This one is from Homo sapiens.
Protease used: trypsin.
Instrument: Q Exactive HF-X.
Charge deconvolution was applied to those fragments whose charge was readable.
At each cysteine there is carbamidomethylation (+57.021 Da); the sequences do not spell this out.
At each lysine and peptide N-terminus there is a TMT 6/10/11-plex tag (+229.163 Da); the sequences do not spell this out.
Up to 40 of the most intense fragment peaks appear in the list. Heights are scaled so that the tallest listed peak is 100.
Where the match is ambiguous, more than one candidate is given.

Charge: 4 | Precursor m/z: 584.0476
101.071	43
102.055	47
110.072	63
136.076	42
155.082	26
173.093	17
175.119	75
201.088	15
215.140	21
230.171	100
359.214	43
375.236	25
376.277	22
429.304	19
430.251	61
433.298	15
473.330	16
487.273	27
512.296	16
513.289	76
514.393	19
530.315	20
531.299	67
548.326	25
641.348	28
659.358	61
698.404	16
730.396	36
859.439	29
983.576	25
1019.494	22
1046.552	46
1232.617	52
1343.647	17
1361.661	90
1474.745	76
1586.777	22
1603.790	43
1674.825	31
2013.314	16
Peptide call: EATQAEIEADRSYQHSLR
Conf.: 0.99
Modified residues: only the fixed ones
Formula: C95[13C]4H158N29[15N]O35
Mass error: +0.1 ppm
Explained intensity: 81%
From protein: Laminin subunit gamma-2 (LAMC2, Q13753)
Position in protein: 833-850
Precursor neutral mass: 2332.161 Da
Interpreted peaks: 175.119: y1 | 375.236: y3 | 512.296: y4 | 1046.552: y8 | 1232.617: y10 | 1361.661: y11 | 1474.745: y12 | 1603.790: y13 | 1674.825: y14 | 359.214: b1 | 430.251: b2 | 531.299: b3 | 659.358: b4 | 730.396: b5 | 859.439: b6 | 1343.647: y11-18 | 513.289: b3-18 | 641.348: b4-18 | 155.082: AT-18 internal | 173.093: AT internal | 201.088: AE internal | 101.071: imm(Q) | 102.055: imm(E) | 110.072: imm(H) | 136.076: imm(Y) | 230.171: tag ion